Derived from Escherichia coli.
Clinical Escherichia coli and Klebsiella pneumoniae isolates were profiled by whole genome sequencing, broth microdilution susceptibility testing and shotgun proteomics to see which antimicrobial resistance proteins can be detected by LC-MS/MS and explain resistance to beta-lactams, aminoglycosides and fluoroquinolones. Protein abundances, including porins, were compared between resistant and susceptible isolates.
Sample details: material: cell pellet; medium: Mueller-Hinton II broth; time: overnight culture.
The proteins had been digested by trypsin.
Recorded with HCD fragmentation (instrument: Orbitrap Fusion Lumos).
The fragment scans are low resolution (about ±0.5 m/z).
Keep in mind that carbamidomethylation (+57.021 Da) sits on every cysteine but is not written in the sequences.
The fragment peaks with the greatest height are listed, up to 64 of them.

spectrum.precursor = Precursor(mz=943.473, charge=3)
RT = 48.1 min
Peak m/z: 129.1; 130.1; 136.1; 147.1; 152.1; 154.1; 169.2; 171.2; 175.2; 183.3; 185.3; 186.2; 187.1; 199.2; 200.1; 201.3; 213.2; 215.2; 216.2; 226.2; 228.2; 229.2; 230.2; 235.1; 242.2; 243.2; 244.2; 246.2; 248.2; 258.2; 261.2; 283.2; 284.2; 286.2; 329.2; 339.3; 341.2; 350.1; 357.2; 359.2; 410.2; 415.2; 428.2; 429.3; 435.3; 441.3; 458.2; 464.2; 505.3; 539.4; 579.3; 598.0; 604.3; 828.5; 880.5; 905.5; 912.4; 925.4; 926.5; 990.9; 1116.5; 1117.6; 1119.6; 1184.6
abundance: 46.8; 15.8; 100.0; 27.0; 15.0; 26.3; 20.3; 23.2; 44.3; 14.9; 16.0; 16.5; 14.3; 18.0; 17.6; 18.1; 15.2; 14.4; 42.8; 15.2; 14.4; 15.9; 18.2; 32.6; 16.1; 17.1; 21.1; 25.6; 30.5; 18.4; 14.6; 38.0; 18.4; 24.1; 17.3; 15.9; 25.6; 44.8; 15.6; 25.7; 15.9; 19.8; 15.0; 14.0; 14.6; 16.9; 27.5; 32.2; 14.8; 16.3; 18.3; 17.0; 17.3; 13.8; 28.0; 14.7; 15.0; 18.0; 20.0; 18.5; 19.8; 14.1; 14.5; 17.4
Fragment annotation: y1 (175.2); b2-NH3 (199.2); b2 (216.2); y2-H2O (228.2); y2-NH3 (229.2); y2 (246.2); b3 (329.2); b4-NH3 (441.3); b4 (458.2); y5 (505.3); y6 (604.3); b8-H2O (912.4); y9-H2O (926.5); y11 (1116.5); y11 isotope (1117.6)
Best hit: SQIEM[+15.9949]PIDDNVVLNKGDVLQVSGDAR
Chance of being right: 0.90
Also possible: none
Theoretical neutral mass: 2827.4022 Da | Intensity explained: 23% | Bond coverage: 8 of 25 | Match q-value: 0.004 | Protein match: Putative transport protein YbjL (ybjL, P60871) | Residues: 337-362 | Protein's organism: Escherichia coli | Precursor neutral mass: 2827.397 Da